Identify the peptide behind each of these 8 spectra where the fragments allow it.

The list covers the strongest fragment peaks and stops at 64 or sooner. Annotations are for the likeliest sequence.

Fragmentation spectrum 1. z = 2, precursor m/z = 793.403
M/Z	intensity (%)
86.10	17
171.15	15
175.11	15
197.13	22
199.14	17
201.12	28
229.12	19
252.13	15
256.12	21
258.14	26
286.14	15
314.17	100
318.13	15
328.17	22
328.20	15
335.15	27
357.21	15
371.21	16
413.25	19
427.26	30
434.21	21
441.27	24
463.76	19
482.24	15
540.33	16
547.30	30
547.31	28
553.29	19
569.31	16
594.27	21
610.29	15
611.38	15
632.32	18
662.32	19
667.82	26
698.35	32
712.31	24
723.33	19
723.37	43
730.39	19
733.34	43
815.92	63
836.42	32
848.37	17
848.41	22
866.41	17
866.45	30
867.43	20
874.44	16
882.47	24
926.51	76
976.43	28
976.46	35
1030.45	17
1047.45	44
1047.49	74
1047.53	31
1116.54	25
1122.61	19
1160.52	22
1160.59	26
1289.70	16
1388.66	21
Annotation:
201.12 b2
258.14 b3
712.31 y6
1116.54 y9
Rank 1: SLGVLYLQYGDETK, 0.25; other, 0.75

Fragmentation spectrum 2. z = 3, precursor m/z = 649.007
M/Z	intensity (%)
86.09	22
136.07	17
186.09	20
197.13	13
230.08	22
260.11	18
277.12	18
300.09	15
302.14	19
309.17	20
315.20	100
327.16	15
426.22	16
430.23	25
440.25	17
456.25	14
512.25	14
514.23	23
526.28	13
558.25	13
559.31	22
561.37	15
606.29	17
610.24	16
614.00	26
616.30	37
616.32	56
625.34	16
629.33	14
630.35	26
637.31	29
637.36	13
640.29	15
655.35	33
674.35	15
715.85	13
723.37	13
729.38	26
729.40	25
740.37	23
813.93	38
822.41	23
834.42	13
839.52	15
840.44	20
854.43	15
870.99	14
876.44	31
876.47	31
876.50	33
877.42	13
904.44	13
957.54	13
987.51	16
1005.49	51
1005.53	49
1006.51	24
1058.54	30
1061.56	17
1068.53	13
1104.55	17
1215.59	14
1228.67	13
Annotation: none made
Rank 1: unknown

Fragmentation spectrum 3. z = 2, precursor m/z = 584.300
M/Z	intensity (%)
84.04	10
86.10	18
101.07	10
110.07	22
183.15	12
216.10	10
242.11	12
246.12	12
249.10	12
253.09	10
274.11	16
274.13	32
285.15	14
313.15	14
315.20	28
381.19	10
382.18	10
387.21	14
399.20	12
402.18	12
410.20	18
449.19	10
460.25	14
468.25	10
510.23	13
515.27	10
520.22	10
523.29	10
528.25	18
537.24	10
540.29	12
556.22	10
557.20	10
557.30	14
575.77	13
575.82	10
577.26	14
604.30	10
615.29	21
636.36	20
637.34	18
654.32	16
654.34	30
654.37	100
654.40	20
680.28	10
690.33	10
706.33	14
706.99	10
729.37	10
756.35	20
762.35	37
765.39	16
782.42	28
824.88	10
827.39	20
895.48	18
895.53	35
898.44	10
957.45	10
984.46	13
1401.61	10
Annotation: none made
Rank 1: not identified

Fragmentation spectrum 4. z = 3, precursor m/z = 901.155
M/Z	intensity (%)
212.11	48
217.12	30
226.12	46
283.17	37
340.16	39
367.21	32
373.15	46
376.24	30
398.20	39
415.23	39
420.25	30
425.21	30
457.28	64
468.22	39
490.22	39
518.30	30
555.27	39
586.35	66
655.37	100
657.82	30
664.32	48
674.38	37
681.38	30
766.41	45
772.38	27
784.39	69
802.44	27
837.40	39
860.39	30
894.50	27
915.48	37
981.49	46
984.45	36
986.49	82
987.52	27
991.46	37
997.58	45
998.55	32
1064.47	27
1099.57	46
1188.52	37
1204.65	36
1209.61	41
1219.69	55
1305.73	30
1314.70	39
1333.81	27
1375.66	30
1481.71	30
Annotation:
457.28 y5
655.37 y7
766.41 y8-H2O
802.44 b8-NH3
986.49 y10
1099.57 y11
1219.69 b12
Rank 1: GLQVRPAPLSAELQAALAMEPTPGGVK, 0.60; other, 0.40

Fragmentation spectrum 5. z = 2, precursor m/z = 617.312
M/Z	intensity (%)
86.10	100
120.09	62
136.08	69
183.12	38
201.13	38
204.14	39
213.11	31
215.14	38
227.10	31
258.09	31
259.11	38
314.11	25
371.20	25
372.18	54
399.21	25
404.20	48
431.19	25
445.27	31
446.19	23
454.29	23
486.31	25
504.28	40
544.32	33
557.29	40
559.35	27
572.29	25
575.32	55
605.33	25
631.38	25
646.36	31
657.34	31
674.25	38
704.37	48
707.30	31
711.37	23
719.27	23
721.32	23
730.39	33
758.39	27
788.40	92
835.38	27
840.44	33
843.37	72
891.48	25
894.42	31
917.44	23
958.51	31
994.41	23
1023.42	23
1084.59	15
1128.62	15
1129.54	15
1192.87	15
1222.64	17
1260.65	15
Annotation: none made
Rank 1: no confident match

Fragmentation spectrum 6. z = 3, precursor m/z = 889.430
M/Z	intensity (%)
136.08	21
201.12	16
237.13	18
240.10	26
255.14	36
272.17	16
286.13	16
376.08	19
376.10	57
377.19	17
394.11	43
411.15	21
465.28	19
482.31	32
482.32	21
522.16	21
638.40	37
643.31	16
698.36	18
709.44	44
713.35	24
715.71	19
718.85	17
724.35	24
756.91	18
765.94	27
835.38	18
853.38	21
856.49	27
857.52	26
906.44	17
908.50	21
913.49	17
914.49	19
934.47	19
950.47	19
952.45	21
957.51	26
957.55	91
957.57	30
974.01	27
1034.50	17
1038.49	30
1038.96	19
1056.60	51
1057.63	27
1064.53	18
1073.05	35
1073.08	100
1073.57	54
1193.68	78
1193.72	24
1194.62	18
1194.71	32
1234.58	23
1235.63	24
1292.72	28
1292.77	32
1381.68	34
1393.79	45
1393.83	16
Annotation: none made
Rank 1: no confident match

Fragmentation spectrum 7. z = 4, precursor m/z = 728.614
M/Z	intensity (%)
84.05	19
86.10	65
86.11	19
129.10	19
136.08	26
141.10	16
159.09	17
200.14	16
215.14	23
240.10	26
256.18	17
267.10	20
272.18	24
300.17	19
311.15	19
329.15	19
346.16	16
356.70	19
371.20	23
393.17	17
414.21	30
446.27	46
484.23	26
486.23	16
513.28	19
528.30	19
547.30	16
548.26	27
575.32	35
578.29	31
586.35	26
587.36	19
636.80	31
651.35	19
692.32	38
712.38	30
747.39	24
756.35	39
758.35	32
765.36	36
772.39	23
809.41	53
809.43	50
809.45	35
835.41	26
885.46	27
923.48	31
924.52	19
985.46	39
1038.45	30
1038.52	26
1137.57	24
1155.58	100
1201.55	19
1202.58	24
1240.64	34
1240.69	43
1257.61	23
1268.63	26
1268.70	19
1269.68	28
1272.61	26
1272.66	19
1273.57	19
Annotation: none made
Rank 1: no reliable match

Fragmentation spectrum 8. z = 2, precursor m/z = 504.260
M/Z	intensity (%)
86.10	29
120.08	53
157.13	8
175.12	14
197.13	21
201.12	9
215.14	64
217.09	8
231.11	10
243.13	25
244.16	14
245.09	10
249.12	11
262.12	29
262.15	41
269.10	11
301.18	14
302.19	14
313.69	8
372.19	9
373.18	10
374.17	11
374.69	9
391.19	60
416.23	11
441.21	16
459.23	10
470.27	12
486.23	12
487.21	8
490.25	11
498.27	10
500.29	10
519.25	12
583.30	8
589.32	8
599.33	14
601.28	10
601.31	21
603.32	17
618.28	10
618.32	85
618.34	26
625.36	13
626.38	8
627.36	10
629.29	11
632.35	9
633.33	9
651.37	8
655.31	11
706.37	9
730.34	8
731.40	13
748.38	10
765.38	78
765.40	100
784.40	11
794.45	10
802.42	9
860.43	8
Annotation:
86.10 imm L/I
120.08 imm F
175.12 y1
215.14 a2
243.13 b2
262.12 internal-FN
262.15 y2
372.19 b3-H2O
373.18 y3-H2O
374.17 y3-NH3
374.69 y6-NH3²⁺
391.19 y3
486.23 b4-H2O
487.21 b4-NH3
599.33 b5-H2O
618.32 y5
765.38 y6
Rank 1: ELFNLESR, 0.75; other, 0.25

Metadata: Organism of origin: Homo sapiens. Tryptic peptides from 4 µg cell lysate, injected onto 2 m monolithic silica C18 capillary column (100 µm i.d.), 8 h gradient at 500 nL/min, TripleTOF 5600. Proteolysis was carried out with trypsin. Spectrometer: TripleTOF 5600.